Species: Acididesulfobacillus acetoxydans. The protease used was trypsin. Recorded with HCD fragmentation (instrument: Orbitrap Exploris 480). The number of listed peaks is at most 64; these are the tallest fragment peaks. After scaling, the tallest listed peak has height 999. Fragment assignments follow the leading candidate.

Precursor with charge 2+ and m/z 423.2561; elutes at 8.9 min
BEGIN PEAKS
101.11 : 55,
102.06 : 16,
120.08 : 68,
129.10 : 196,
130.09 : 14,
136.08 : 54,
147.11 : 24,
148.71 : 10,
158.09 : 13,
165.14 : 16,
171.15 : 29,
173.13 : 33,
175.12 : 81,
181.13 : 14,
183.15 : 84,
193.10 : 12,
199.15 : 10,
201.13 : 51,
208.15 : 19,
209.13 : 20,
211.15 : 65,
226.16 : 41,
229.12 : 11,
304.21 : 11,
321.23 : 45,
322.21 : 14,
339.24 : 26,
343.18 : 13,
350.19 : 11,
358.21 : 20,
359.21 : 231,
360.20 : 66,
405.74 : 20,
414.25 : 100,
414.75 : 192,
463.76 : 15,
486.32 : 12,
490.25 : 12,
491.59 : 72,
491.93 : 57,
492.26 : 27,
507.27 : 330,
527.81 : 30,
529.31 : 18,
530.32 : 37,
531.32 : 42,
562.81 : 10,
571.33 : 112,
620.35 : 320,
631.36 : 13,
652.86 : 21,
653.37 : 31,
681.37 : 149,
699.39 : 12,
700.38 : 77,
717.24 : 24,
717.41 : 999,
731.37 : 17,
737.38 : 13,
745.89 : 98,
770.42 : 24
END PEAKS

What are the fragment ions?
y1 +R	175.12
y3 +GQ	360.20
y4 +F	507.27
y5 +L	620.35
y6 +P	717.41
y6^2	359.21
b2 +KP	226.16
b3 +L	339.24
y1-17	158.09
y3-17	343.18
y6-17	700.38
b2-18	208.15
b2-17	209.13
b3-18	321.23
a1	101.11
p-18^2	414.25
p-17^2	414.75
internal-PL-28	183.15
internal-PL	211.15
internal-PLF	358.21
imm F	120.08

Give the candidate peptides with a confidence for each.
KPLFGQR
P(correct): 0.99

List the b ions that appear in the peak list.
b2 and b3.